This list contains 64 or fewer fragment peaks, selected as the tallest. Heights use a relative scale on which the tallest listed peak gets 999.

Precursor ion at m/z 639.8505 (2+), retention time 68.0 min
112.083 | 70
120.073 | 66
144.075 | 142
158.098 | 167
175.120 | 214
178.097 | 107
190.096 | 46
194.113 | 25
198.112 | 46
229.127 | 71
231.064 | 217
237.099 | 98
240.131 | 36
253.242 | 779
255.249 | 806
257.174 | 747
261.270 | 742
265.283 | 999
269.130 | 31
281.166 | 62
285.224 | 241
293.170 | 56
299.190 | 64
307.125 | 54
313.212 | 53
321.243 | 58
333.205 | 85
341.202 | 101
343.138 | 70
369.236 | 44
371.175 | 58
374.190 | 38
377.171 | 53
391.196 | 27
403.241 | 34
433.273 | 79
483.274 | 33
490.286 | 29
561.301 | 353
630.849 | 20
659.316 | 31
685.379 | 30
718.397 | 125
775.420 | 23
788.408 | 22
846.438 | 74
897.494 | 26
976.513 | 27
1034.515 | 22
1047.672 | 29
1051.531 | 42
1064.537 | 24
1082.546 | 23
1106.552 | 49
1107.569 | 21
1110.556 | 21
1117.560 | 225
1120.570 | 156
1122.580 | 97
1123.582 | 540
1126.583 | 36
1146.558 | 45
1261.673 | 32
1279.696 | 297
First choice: [TMTpro]-QGLDGLSER, 0.65; anything else, 0.35
Measured neutral mass: 1277.686 Da
Ion assignments:
* 175.120 = y1
* 391.196 = y3
* 433.273 = b1
* 490.286 = b2
* 561.301 = y5
* 630.849 = prec-H2O++
* 718.397 = b4
* 775.420 = b5
* 846.438 = y8

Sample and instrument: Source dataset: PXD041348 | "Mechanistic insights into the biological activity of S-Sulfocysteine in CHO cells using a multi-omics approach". Sample: Cricetulus griseus. Recorded for this sample: run type: fraction series; strain: CHO-K1 GS; material: cells; extract: tryptic peptides, high pH reversed-phase fraction; fraction: fraction 1. Enzymatic digestion was performed using trypsin. Measurements were performed with timsTOF Pro as the instrument.